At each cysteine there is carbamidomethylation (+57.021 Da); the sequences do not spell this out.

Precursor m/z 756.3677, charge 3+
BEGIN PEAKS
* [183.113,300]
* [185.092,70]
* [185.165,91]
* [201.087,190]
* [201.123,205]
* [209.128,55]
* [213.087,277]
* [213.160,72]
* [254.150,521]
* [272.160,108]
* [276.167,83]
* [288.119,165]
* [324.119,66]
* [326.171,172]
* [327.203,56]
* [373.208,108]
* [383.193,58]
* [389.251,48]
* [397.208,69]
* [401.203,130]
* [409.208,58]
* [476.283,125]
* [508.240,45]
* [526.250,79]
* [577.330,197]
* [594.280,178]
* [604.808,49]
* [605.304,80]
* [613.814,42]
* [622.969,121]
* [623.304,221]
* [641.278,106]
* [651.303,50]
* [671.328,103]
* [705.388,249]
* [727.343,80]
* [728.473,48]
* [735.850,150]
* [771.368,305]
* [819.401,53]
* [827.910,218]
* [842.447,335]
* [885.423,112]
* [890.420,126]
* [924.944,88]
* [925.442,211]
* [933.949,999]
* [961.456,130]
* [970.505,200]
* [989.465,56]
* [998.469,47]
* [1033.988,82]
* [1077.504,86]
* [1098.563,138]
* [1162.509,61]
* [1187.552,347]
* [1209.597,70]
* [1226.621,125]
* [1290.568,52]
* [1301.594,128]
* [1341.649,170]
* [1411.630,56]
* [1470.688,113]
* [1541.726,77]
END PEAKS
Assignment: LSAEPDLAEDQQQHQTSITR (prob. 99%)
Molecular formula: C93H151N29O37 | Precursor mass error: -0.6 ppm | Organism: Chaetomium thermophilum | Order taken from the database: T19-R20
Annotation: 933.949 y16^2, 254.150 b3-H2O, 842.447 y7, 771.368 y13^2, 183.113 b2-H2O, 213.087 internal PD, 705.388 y6, 827.910 y14^2, 925.442 y16-NH3^2, 201.123 b2, 970.505 y8, 577.330 y5, 201.087 internal AE, 326.171 internal PDL, 1341.649 y11, 288.119 internal SAE, 735.850 y12^2, 1098.563 y9, 401.203 b4, 476.283 y4, 1226.621 y10, 1470.688 y12, 885.423 y15^2, 272.160 b3, 373.208 a4, 641.278 internal PDLAED, 671.328 y11^2, 924.944 y16-H2O^2, 1077.504 y19^2, 276.167 y2, 1033.988 y18^2, 727.343 y12-NH3^2, 605.304 y10-NH3^2, 526.250 internal PDLAE, 1541.726 y13, 185.092 internal PD-CO, 1209.597 y10-NH3, 397.208 internal PDLA, 383.193 b4-H2O, 989.465 y17-H2O^2, 819.401 y14-NH3^2, 604.808 y10-H2O^2, 389.251 y3, 998.469 y17^2, 613.814 y10^2

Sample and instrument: Organism: Thermochaetoides thermophila. Conditions of this sample: material: purified mitochondrial complex I. Cleavage enzyme: trypsin. Spectra were acquired by HCD fragmentation; the instrument was Orbitrap Fusion Lumos.